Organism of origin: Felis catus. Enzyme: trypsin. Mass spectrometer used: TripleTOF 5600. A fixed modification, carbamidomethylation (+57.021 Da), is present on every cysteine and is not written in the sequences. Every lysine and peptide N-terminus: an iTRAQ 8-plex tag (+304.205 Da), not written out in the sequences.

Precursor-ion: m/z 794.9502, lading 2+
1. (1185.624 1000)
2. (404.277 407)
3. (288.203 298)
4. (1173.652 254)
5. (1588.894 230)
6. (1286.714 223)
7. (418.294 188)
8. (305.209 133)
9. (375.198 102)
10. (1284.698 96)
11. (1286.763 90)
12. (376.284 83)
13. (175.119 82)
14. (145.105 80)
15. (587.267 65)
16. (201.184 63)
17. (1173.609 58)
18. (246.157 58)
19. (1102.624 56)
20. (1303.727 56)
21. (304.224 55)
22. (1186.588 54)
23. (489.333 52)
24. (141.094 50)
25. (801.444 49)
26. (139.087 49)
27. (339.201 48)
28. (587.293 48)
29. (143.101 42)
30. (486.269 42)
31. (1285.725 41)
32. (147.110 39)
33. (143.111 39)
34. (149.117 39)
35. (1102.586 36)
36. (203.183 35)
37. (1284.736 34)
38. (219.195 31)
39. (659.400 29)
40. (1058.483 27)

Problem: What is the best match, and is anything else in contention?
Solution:
1) VPLQFLPDEAR (prob. 0.99)

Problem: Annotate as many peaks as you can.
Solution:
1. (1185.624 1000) [y10]
2. (404.277 407) [b1]
3. (288.203 298) [unassigned]
4. (1173.652 254) [unassigned]
5. (1588.894 230) [parent]
6. (1286.714 223) [unassigned]
7. (418.294 188) [unassigned]
8. (305.209 133) [unassigned]
9. (375.198 102) [y3]
10. (1284.698 96) [unassigned]
11. (1286.763 90) [unassigned]
12. (376.284 83) [a1]
13. (175.119 82) [y1]
14. (145.105 80) [unassigned]
15. (587.267 65) [y5]
16. (201.184 63) [unassigned]
17. (1173.609 58) [unassigned]
18. (246.157 58) [y2]
19. (1102.624 56) [unassigned]
20. (1303.727 56) [unassigned]
21. (304.224 55) [unassigned]
22. (1186.588 54) [unassigned]
23. (489.333 52) [unassigned]
24. (141.094 50) [unassigned]
25. (801.444 49) [unassigned]
26. (139.087 49) [unassigned]
27. (339.201 48) [internal PLQ]
28. (587.293 48) [unassigned]
29. (143.101 42) [unassigned]
30. (486.269 42) [internal PLQF]
31. (1285.725 41) [unassigned]
32. (147.110 39) [unassigned]
33. (143.111 39) [unassigned]
34. (149.117 39) [unassigned]
35. (1102.586 36) [unassigned]
36. (203.183 35) [unassigned]
37. (1284.736 34) [unassigned]
38. (219.195 31) [unassigned]
39. (659.400 29) [unassigned]
40. (1058.483 27) [unassigned]

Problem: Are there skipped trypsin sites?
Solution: No site was missed.